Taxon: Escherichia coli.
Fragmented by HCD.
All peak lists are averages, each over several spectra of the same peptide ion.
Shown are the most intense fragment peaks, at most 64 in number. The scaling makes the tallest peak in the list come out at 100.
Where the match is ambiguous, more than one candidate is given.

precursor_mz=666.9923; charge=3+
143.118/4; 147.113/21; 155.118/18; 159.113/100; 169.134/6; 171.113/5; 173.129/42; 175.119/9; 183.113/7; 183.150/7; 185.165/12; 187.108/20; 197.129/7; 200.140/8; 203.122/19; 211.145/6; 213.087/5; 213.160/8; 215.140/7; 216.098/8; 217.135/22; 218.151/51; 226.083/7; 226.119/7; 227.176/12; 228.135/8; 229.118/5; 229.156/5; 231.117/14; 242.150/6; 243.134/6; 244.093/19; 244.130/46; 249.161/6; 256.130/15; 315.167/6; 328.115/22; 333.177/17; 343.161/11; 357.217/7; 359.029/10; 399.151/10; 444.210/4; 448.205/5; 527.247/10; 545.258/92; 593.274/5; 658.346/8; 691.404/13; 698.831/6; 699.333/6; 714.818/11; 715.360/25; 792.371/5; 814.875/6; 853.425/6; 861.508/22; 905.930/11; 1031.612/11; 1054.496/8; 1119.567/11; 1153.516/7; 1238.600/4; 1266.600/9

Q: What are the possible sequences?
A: SVCISINEVVCHGIPDDAK
Confidence: very strong, 99%

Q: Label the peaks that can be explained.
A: 143.118 -> internal GI-CO; 147.113 -> y1; 159.113 -> a2; 171.113 -> internal GI; 183.150 -> internal IP-CO; 187.108 -> b2; 200.140 -> y2-H2O; 211.145 -> internal IP; 213.087 -> internal PD; 216.098 -> internal NE-CO; 218.151 -> y2; 226.083 -> internal NE-H2O; 228.135 -> internal IN; 229.118 -> internal EV; 244.093 -> internal NE; 315.167 -> y3-H2O; 328.115 -> internal PDD; 333.177 -> y3; 343.161 -> internal NEV; 399.151 -> internal PDDA; 444.210 -> internal SINE; 448.205 -> y4; 527.247 -> y5-H2O; 545.258 -> y5; 658.346 -> y6; 698.831 -> y13²⁺; 699.333 -> y13²⁺ M+1; 715.360 -> y7; 1054.496 -> y10; 1266.600 -> b12-H2O

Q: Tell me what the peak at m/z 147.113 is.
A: m/z 147.113 is assigned as y1, that is, the last residue (K), charge 1+.

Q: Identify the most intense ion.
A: You are looking at a2 at m/z 159.113, which corresponds to the first 2 residues (SV), charge 1+, minus CO.

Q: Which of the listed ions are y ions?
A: y1, y2, y3, y4, y5, y6, y7, y10 and y13.

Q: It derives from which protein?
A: Methionine aminopeptidase (map, P0AE18), residues 68 to 86.